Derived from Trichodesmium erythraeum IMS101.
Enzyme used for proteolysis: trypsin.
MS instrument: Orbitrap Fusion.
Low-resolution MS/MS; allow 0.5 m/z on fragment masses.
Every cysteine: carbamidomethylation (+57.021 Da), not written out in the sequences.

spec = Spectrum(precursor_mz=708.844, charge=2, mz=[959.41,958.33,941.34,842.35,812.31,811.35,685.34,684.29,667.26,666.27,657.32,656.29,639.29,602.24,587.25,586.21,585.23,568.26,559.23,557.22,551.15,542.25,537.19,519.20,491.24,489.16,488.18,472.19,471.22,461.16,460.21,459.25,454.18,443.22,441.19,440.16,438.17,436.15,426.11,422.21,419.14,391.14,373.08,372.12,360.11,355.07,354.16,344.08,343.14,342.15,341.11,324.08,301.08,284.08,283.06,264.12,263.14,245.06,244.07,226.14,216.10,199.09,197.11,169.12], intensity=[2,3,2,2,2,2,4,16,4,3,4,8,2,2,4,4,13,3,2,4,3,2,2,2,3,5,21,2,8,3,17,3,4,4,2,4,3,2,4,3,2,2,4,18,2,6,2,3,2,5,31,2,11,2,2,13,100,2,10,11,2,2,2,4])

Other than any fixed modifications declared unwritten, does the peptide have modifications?
Negative.

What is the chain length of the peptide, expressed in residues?
The peptide has 13 residues.

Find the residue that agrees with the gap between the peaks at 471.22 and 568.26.
Measured gap 97.04 versus residue mass 97.05: a match to proline (P).

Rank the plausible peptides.
NEGAVPQDFPVPF 0.99

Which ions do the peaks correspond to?
mz,ion
263.14,y2
459.25,y4
244.07,b2
301.08,b3
372.12,b4
471.22,b5
568.26,b6
811.35,b8
958.33,b9
226.14,b2-H2O
283.06,b3-H2O
354.16,b4-H2O
355.07,b4-NH3
454.18,b5-NH3
551.15,b6-NH3
216.10,a2
443.22,a5
373.08,b4+i
472.19,b5+i
959.41,b9+i